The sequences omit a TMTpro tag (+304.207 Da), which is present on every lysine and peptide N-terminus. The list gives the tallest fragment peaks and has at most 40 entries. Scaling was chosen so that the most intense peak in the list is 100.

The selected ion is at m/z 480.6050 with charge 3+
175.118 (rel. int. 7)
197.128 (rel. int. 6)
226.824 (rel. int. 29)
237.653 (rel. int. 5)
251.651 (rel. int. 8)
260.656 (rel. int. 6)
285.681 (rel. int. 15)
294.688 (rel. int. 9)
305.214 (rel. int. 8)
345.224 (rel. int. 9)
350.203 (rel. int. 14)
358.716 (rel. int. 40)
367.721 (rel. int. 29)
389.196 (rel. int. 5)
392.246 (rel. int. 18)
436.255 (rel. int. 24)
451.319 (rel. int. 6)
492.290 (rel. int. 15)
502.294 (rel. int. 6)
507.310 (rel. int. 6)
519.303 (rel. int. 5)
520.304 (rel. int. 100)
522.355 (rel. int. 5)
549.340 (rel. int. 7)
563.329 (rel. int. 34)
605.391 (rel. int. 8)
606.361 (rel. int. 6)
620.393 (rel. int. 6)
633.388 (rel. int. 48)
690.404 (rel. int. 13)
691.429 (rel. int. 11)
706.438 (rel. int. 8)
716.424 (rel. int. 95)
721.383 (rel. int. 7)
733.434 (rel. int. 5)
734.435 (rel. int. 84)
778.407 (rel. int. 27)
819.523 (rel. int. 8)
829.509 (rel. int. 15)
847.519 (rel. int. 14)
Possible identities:
1. MIGDGVAFAVR | almost certain, 99%
Mods: only the fixed ones; Mass error: +0.3 ppm; Bond coverage: 9 of 10; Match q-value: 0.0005
Ion assignments: 563.329 is y5 | 778.407 is b5 | 436.255 is b1 | 492.290 is y4 | 345.224 is y3 | 305.214 is tag ion | 721.383 is b4 | 175.118 is y1 | 549.340 is b2 | 606.361 is b3

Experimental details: Digestion of the proteins employed trypsin. The experiment used Orbitrap Fusion Lumos as its mass spectrometer.